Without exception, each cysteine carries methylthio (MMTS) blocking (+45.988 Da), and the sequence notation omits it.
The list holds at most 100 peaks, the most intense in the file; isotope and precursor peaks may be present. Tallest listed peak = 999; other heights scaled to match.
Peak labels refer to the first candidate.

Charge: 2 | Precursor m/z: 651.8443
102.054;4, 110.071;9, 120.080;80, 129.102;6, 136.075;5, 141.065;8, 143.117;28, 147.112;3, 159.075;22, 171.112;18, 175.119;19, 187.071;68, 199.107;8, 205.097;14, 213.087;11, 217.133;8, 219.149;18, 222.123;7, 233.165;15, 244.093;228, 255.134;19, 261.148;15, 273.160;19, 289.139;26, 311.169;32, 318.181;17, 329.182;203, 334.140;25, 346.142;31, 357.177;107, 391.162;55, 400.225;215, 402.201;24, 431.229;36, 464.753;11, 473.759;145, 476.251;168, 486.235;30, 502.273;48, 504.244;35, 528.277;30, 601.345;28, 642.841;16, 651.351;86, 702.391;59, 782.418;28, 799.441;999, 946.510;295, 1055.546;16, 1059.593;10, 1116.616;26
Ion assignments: {"175.12": "y1", "502.27": "y4", "601.35": "y5", "702.39": "y6", "799.44": "y7", "400.23": "y7^2", "946.51": "y8", "473.76": "y8^2", "1059.59": "y9", "1116.62": "y10", "187.07": "b2", "244.09": "b3", "357.18": "b4", "504.24": "b5", "782.42": "y7-17", "464.75": "y8-18^2", "486.24": "b5-18", "159.08": "a2", "329.18": "a4", "476.25": "a5", "642.84": "precursor-18^2", "143.12": "GL-28 internal", "171.11": "GL internal", "199.11": "PT internal", "318.18": "GLF internal", "102.05": "Imm-E", "120.08": "Imm-F"}
Possible identities:
#1 GEGLFPTVNVNR [0.99]
Modified residues: none
Elemental formula: C57H91N17O18
Matched intensity: 85%
Bond coverage: 8 of 11
Protein match: EGF-like domain-containing protein (HPBE_LOCUS13055, A0A3P7Z4N2)
Location: 705-716
Residues the ladder does not order: G1-E2, N9-N11

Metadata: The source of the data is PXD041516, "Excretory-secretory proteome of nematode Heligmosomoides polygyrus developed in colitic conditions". Origin (species): Heligmosomoides polygyrus bakeri. Recorded for this sample: material: excretory-secretory products; time: L4 stage (6 days post infection). The proteins underwent trypsin digestion. Acquired on LTQ Orbitrap Elite.